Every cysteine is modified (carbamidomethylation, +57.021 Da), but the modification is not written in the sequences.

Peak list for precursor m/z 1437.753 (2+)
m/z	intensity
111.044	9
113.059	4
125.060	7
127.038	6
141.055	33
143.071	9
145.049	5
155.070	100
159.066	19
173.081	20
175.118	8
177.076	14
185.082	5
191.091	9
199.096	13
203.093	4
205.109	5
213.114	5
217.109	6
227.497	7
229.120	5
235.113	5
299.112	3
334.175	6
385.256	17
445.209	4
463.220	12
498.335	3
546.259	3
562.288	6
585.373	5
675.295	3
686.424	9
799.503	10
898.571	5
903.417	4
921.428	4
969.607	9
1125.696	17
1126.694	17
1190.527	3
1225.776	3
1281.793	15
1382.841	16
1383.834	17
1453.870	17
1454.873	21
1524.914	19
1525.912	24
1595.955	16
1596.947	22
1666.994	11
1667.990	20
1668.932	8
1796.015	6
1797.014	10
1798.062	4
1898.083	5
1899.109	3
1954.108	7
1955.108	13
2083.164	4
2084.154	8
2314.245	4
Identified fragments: {"y1 +R": 175.118, "y3 +PI": 385.256, "y4 +L": 498.335, "y5 +S": 585.373, "y6 +T": 686.424, "y7 +I": 799.503, "y8 +V": 898.571, "y9 +A": 969.607, "y11 +GV": 1125.696, "y13 +GV": 1281.793, "y14 +T": 1382.841, "y15 +A": 1453.870, "y16 +A": 1524.914, "y17 +A": 1595.955, "y18 +A": 1666.994, "y19 +E": 1796.015, "y21 +GT": 1954.108, "y22 +E": 2083.164, "b3 +SFV": 334.175, "b4 +E": 463.220, "b5 +V": 562.288, "b8 +TEE": 921.428, "b4-H2O": 445.209, "b8-H2O": 903.417, "b11-H2O": 1190.527, "y11 isotope": 1126.694, "y14 isotope": 1383.834, "y15 isotope": 1454.873, "y16 isotope": 1525.912, "y17 isotope": 1596.947, "y18 isotope": 1667.990, "y19 isotope": 1797.014, "y21 isotope": 1955.108, "y22 isotope": 2084.154}
Best hit: SFVEVTEEGTEAAAATGVGVAVITSLPIR
Confidence in the match: 0.50
Also possible: SFVEVTEEGTEAAAATGVGVAVLTSLPIR (0.50)
These differ only by I and L, which have the same mass.
Neutral mass: 2873.491 Da

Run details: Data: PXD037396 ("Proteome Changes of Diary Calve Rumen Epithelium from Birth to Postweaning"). Sample species: Bos taurus. The sample: strain: Holstein; material: rumen epithelium. The digestion used trypsin. Instrument: Q Exactive HF (fragmentation by HCD).